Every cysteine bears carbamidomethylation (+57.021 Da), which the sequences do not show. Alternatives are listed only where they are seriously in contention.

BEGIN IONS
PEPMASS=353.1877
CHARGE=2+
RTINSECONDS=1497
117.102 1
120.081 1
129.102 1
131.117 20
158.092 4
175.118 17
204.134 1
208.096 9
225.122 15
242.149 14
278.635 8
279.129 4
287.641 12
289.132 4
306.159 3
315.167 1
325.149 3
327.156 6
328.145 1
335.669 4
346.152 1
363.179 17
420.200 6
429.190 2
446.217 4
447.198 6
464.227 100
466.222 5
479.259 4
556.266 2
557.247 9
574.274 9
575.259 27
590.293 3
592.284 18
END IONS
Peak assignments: y1-17 158.092, y1 175.118, b2-17 225.122, b2 242.149, y5-18^2 287.641, y2-17 289.132, y2 306.159, y3-17 346.152, y3 363.179, y4-18 446.217, y4-17 447.198, y4 464.227, y5-18 574.274, y5-17 575.259, y5 592.284
Proposed sequence: LQTGMR
P(correct): 0.99
Formula: C28H52N10O9S; Calculated monoisotopic mass: 704.3639 Da; Precursor error: -4.4 ppm; Intensity explained: 73%; Bonds covered: 5 of 5

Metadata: Organism of origin: Homo sapiens. Digested with trypsin. Fragmentation by HCD.